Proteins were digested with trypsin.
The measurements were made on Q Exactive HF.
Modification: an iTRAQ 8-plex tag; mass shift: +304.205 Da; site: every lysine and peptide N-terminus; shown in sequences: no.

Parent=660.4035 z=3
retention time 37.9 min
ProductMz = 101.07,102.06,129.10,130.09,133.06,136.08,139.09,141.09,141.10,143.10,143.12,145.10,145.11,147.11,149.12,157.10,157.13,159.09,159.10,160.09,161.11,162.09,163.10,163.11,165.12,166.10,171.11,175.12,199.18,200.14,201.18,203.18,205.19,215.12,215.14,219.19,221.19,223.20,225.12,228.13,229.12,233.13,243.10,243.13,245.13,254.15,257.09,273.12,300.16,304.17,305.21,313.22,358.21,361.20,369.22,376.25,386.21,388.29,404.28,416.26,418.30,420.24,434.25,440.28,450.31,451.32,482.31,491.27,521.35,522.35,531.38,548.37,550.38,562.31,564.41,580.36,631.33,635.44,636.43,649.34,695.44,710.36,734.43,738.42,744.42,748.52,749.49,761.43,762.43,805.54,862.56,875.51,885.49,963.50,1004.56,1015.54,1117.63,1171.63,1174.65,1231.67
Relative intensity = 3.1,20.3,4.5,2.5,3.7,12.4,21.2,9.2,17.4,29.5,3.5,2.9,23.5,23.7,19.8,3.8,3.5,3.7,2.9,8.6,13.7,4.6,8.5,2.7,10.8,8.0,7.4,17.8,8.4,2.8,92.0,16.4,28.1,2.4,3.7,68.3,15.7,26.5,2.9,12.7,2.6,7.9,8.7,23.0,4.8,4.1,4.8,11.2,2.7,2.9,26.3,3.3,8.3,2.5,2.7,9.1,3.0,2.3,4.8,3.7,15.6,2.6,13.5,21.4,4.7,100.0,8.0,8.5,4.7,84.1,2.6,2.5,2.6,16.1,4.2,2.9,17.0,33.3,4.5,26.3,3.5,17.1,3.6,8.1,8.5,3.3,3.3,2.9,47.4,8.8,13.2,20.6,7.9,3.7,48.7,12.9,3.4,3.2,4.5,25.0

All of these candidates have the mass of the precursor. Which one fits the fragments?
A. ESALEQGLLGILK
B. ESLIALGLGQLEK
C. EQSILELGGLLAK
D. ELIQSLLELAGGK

Select C (EQSILELGGLLAK). Matched fragment ions of the b and y series: 3 for A, 3 for B, 15 for C and 4 for D.

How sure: very high
Ion assignments: [(101.07, "Imm-Q"), (102.06, "Imm-E"), (228.13, "int LGG"), (300.16, "int ELG"), (305.21, "tag ion"), (434.25, "b1"), (451.32, "y1"), (522.35, "y2"), (562.31, "b2"), (631.33, "b3-H2O"), (635.44, "y3"), (649.34, "b3"), (734.43, "a4"), (744.42, "b4-H2O"), (748.52, "y4"), (762.43, "b4"), (805.54, "y5"), (862.56, "y6"), (875.51, "b5"), (1004.56, "b6"), (1117.63, "b7"), (1174.65, "b8"), (1231.67, "b9")]